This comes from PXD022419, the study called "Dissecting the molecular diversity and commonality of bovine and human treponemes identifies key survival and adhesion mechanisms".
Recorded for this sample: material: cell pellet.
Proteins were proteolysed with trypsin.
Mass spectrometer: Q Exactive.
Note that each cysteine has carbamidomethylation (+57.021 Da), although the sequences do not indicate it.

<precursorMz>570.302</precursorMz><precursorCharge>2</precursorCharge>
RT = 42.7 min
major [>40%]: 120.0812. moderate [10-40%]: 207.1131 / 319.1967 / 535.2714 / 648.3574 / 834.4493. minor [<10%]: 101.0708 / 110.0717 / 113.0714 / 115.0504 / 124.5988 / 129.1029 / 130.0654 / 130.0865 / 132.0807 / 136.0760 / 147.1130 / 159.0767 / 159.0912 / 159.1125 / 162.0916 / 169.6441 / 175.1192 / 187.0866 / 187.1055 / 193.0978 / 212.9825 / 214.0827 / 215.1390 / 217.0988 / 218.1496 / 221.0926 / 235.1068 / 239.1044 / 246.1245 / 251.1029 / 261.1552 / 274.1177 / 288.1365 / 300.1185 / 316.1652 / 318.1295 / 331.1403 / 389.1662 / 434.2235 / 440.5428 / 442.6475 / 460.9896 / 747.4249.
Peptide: ASFSVITDTAK (prob. 0.99)
Elemental formula: C50H82N12O18 | Share of listed intensity explained: 71% | Bonds covered: 9 of 10 | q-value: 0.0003 | Residues the ladder does not order: A1-S2
Ion assignments:
| m/z | ion |
|---|---|
| 120.0812 | immonium F |
| 129.1029 | y1-18 |
| 130.0865 | y1-17 |
| 147.1130 | y1 |
| 159.0767 | b2 |
| 159.1125 | int(SV-28) |
| 187.1055 | int(SV) |
| 207.1131 | int(SF-28) |
| 215.1390 | int(IT) |
| 217.0988 | int(SF-18) |
| 218.1496 | y2 |
| 235.1068 | int(SF) |
| 288.1365 | b3-18 |
| 300.1185 | int(TDT-18) |
| 316.1652 | y6-17^2+ |
| 318.1295 | int(TDT) |
| 319.1967 | y3 |
| 389.1662 | int(TDTA) |
| 434.2235 | y4 |
| 535.2714 | y5 |
| 648.3574 | y6 |
| 747.4249 | y7 |
| 834.4493 | y8 |